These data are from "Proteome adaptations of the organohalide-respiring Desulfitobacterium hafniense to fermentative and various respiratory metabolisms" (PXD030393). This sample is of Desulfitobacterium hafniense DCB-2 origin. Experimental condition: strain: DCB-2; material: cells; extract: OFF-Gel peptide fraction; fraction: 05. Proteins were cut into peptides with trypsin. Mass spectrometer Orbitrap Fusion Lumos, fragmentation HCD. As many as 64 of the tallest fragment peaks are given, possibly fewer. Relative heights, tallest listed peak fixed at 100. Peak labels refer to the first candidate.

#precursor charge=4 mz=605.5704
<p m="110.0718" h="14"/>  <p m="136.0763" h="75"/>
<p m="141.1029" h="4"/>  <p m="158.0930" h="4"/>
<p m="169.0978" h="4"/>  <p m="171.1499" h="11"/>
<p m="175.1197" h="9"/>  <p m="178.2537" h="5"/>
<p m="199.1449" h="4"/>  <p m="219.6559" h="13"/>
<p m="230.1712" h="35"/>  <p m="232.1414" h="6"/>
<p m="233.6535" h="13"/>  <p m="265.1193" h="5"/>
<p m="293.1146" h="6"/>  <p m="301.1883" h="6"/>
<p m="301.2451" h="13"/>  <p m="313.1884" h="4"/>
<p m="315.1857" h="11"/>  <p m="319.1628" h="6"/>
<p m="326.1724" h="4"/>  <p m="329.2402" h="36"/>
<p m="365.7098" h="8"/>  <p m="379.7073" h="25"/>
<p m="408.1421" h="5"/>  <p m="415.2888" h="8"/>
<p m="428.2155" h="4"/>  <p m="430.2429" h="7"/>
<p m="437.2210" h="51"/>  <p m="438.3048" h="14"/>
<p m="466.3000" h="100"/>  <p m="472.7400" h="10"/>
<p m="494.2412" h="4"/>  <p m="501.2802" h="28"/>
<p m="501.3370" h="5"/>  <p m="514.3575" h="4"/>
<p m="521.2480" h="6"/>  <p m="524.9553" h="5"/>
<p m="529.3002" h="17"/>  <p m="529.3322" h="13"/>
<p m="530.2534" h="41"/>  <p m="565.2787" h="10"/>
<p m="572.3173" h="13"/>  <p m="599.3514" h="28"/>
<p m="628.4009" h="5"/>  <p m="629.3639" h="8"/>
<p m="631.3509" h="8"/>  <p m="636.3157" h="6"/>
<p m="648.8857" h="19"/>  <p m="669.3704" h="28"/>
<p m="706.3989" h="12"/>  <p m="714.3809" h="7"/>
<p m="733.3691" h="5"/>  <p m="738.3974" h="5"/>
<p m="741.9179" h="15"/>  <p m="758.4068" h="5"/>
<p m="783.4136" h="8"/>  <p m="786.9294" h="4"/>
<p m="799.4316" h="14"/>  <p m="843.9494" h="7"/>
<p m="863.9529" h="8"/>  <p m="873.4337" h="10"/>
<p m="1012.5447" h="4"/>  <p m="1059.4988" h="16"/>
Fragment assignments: 110.0718: imm(H); 136.0763: imm(Y); 141.1029: internal PA-CO; 158.0930: y1-NH3; 169.0978: internal PA; 175.1197: y1; 230.1712: whole tag; 233.6535: b2 2+; 265.1193: internal YE-CO; 293.1146: internal YE; 301.2451: a1; 315.1857: b3 2+; 329.2402: b1; 379.7073: b4 2+; 408.1421: internal YED; 415.2888: internal GK(tmt); 428.2155: b5-H2O 2+; 430.2429: y4-CH4SO; 437.2210: b5 2+; 438.3048: a2; 466.3000: b2; 472.7400: b6 2+; 494.2412: y4; 501.2802: y5-CH4SO; 514.3575: internal VGK(tmt); 521.2480: b7-H2O 2+; 524.9553: b10 3+; 529.3322: internal GK(tmt)N; 530.2534: b7 2+; 565.2787: y5; 572.3173: y6-CH4SO; 599.3514: y10-CH4SO 2+; 628.4009: internal VGK(tmt)N; 629.3639: b3; 631.3509: y10 2+; 636.3157: y6; 669.3704: y7-CH4SO; 706.3989: y12-CH4SO 2+; 733.3691: y7; 738.3974: y12 2+; 758.4068: b4; 783.4136: y8-CH4SO; 786.9294: b10 2+; 843.9494: b11 2+; 873.4337: b5; 1059.4988: b7
Rank 1: (tmt)-VHYEDADVGK(tmt)NPAAATM(ox)R
Certainty: very strong
Formula: C98[13C]8H169N27[15N]2O33S; Matched intensity: 82%; Backbone bonds with an ion: 14 of 17; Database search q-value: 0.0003; Precursor neutral mass: 2418.252 Da